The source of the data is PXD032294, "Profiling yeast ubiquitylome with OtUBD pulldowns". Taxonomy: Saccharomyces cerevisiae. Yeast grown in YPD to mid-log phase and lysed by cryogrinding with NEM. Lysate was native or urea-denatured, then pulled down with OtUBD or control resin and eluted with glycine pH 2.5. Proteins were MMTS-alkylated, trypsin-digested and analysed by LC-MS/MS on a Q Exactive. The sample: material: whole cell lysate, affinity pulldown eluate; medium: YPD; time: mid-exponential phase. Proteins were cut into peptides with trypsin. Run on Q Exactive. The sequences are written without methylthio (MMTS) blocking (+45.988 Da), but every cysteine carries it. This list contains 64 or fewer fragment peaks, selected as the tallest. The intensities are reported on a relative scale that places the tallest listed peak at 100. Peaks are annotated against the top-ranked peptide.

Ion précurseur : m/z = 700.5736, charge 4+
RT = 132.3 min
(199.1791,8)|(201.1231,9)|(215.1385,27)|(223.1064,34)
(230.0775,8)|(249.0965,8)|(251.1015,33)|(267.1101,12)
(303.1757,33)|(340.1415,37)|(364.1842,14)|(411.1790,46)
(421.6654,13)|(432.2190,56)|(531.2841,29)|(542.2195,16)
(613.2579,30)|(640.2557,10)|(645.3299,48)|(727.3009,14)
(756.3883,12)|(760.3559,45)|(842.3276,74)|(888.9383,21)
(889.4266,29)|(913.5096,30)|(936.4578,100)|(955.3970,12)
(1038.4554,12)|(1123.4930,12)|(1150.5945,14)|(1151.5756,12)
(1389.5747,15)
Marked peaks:
| m/z | ion |
|---|---|
| 215.1385 | LT internal |
| 230.0775 | ND internal |
| 249.0965 | HE-H2O internal |
| 267.1101 | HE internal |
| 303.1757 | y2 |
| 340.1415 | b3 |
| 411.1790 | b4 |
| 421.6654 | b8++ |
| 432.2190 | y3 |
| 531.2841 | y4 |
| 542.2195 | b5 |
| 613.2579 | b6 |
| 645.3299 | y5 |
| 727.3009 | b7 |
| 760.3559 | y6 |
| 842.3276 | b8 |
| 889.4266 | b16++ |
| 955.3970 | b9 |
| 1038.4554 | b10-H2O |
| 1123.4930 | y9 |
| 1389.5747 | y11 |
Top hit: AMHAMANDLTIIQHETCLDNVEQR
Probability: 99%
Modified residues: only the fixed ones | Formula: C114H187N35O39S4 | Monoisotopic mass: 2798.2608 Da | Mass error: +1.6 ppm | Matched intensity: 66% | Bond coverage: 15 of 23 | Protein: ER membrane protein complex subunit 3 (EMC3, P36039) | Position in protein: 224-247 | Taxon: Saccharomyces cerevisiae | Stretches of unproven order: A1-H3, T10-Q13, H14-E15, C17-L18, Q23-R24